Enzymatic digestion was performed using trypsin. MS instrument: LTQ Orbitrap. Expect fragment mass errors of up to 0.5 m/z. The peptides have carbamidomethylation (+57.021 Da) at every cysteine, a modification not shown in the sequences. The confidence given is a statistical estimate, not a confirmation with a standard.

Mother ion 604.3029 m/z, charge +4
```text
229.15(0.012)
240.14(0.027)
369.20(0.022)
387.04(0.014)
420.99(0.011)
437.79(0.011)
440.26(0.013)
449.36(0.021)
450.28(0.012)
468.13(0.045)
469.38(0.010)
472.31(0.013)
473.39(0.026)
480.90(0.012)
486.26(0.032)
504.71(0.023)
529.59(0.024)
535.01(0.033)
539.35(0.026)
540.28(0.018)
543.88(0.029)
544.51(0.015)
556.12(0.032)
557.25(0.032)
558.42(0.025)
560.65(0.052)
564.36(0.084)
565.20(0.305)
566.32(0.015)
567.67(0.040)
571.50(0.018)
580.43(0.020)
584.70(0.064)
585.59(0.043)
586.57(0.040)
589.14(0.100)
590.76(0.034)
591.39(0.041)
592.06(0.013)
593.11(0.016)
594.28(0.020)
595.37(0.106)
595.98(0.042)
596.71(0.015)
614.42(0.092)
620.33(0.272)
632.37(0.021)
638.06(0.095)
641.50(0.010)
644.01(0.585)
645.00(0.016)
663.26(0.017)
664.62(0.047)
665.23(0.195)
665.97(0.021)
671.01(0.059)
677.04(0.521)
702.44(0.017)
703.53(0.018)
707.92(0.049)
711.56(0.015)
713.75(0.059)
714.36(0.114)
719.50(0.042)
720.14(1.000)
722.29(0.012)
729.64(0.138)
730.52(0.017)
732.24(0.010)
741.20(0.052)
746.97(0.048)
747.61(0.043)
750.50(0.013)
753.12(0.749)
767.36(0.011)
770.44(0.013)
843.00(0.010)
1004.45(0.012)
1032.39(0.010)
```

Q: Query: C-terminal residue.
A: Arginine, written R.

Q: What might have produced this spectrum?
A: GTVEVAGTNKETTTQGHDDLGKR
Estimated confidence: secure, 99%

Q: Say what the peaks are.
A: y4 (473.39); y8²⁺ (449.36); y12²⁺ (665.23); y13²⁺ (729.64); y17³⁺ (620.33); y18³⁺ (644.01); y19³⁺ (677.04); y20³⁺ (720.14); y21³⁺ (753.12); b5 (486.26); b6 (557.25); b11²⁺ (543.88); b3-H2O (240.14); b4-H2O (369.20); b6-H2O (539.35); y16-H2O³⁺ or y16-NH3³⁺ (595.37); y11²⁺ or b7 (614.42); y18-H2O³⁺ or y18-NH3³⁺ (638.06)